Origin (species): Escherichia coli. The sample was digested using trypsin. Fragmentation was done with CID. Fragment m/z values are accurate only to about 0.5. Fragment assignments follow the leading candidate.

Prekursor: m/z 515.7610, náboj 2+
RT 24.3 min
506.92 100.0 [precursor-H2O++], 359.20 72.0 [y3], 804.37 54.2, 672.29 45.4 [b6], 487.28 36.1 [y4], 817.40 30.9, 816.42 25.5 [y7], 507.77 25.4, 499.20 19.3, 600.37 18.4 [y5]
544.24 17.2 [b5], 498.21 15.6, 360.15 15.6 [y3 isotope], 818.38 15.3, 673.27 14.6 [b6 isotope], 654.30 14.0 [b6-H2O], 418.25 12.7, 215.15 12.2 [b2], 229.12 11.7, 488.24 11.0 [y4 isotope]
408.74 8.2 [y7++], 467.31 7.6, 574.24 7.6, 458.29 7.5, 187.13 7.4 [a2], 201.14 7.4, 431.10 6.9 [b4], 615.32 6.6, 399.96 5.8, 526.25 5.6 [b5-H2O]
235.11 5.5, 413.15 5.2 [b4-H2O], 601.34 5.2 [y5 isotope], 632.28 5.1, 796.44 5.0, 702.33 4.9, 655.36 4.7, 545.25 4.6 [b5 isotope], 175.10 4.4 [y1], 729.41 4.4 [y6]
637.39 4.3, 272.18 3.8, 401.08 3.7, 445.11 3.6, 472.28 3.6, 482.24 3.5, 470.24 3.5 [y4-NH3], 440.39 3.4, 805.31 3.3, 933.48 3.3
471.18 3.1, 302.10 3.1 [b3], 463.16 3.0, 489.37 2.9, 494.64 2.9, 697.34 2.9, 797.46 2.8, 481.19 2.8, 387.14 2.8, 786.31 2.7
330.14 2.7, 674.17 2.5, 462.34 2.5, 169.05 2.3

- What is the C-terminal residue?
  Arginine, symbol R.

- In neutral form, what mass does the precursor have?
  The m/z less the proton mass (1.00728), all multiplied by 2, is 1029.507 Da.

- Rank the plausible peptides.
  VDSELQPSR
Conf.: 0.99

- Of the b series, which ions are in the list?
  b2, b3, b4, b5 and b6.

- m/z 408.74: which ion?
  mz=408.74; ion=y7++; description=the last 7 residues (SELQPSR), charge 2+

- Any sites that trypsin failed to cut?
  Missed cleavages: none.

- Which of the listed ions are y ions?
  y1, y3, y4, y5, y6 and y7.